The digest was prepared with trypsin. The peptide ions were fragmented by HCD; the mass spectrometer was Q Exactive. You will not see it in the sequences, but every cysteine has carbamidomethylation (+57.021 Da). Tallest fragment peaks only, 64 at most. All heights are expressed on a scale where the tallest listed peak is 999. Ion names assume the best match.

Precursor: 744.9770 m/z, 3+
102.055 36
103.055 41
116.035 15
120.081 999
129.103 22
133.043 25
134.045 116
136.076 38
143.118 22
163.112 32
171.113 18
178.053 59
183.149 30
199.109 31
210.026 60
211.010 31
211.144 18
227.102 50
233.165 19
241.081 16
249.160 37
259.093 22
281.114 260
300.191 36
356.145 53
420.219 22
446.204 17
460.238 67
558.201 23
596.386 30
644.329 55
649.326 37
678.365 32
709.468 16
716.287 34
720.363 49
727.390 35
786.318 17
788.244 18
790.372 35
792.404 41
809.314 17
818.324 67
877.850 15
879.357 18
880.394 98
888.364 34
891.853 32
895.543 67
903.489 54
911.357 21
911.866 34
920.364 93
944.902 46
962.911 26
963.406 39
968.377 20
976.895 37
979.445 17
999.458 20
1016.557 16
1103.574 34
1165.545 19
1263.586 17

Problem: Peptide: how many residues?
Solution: 19 residues.

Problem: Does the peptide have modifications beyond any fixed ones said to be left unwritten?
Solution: Yes, it bears oxidation on M13.

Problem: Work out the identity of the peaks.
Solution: 102.055: Imm-E | 116.035: y1-H2O | 120.081: Imm-F | 129.103: b2^2 | 134.045: y1 | 143.118: int(GL-CO) | 171.113: int(GL) | 199.109: int(EP-CO) | 227.102: int(EP) | 241.081: int(EE-H2O) | 259.093: int(EE) | 281.114: y2 | 356.145: int(EEP) | 558.201: int(PEESD) | 644.329: b5 | 716.287: b12^2 | 809.314: b14-H2O^2 | 818.324: b14^2 | 891.853: b15^2 | 911.357: b16-H2O^2 | 911.866: b16-NH3^2 | 920.364: b16^2 | 968.377: b17-NH3^2 | 976.895: b17^2 | 999.458: b8

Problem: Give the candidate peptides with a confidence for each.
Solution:
#1 KKEEEPEESDDDM(ox)GFGLFD, probability 0.99

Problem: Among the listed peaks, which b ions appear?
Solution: b2, b5, b8, b12, b14, b15, b16 and b17.

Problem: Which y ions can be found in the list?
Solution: y1 and y2.